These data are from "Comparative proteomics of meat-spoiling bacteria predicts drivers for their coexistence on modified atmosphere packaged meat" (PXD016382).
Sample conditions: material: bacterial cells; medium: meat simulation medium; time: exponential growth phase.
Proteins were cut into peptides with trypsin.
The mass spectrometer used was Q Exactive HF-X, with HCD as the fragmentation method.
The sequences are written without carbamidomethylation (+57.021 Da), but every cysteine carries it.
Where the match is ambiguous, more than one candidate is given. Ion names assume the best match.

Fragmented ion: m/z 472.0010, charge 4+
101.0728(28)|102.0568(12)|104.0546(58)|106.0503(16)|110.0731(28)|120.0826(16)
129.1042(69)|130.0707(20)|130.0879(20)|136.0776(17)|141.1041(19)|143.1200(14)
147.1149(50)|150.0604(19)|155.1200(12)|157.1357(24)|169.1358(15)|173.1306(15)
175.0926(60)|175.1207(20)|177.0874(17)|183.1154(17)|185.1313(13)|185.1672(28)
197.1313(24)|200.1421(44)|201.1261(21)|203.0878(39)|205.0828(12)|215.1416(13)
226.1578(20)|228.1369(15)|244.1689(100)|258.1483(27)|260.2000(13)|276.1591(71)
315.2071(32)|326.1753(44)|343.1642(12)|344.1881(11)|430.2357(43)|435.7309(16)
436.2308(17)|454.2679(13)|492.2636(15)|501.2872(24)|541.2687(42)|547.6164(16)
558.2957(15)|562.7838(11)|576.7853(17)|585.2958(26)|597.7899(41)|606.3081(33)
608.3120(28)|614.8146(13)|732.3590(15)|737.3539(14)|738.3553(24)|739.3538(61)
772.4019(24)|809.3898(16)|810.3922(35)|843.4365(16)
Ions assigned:
- 147.1149: y1
- 244.1689: y2
- 315.2071: y3
- 430.2357: y4
- 558.2957: y5
- 772.4019: y7
- 843.4365: y8
- 228.1369: b2
- 614.8146: b11²⁺
- 129.1042: y1-H2O
- 130.0879: y1-NH3
- 226.1578: y2-H2O
- 541.2687: y5-NH3
- 606.3081: b11-NH3²⁺
- 200.1421: a2
- 343.1642: internal DVQ
- 101.0728: imm. Q
- 102.0568: imm. E
- 110.0731: imm. H
Candidate peptides:
- NIQIHGIHEADVQDAPK | 0.99
Molecular formula: C81H129N25O27; Theoretical neutral mass: 1883.9490 Da; Explained intensity: 37%; Protein: DNA polymerase III polC-type (RAK27_10810, A0AAW9K4N2); Protein's organism: Carnobacterium maltaromaticum; Neutral mass: 1883.975 Da; Residues the ladder does not order: N1-I2, Q3-E9